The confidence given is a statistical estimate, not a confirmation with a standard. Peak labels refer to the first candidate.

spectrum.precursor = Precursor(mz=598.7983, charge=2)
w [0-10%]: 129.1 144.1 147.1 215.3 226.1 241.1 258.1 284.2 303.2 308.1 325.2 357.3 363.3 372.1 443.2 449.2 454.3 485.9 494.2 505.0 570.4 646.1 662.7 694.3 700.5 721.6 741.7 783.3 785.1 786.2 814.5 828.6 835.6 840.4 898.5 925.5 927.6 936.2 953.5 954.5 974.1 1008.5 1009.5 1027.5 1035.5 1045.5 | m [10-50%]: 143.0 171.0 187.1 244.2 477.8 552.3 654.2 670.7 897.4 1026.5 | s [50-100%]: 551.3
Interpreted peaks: 147.1 y1 +K | 244.2 y2 +P | 494.2 y4 +HL | 551.3 y5 +G | 363.3 y7^2 +SS | 897.4 y9 +GN(deam) | 449.2 y9^2 | 1026.5 y10 +E | 570.4 y11^2 +I | 171.0 b2 +GI | 953.5 b10 | 129.1 y1-H2O | 226.1 y2-H2O | 1008.5 y10-H2O | 505.0 y10-H2O^2 | 454.3 b5-H2O | 143.0 a2 | 552.3 y5 iso1 | 898.5 y9 iso1 | 1027.5 y10 iso1
Call: GIEGN(deam)SSGHLPK, probability 85%
Mods: deamidation on N5
Elemental formula: C50H81N15O19
Calculated monoisotopic mass: 1195.5833 Da
Precursor error: -1.1 ppm
Species: Mus musculus
Observed mass: 1195.582 Da
Order not fixed by the main ion series: G4-N5, H9-L10

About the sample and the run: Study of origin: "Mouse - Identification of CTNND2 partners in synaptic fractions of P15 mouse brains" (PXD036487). The origin of the sample is Mus musculus. Proteins were digested with trypsin. Data were collected with HCD fragmentation on Orbitrap Fusion. Fragment m/z values are accurate only to about 0.5.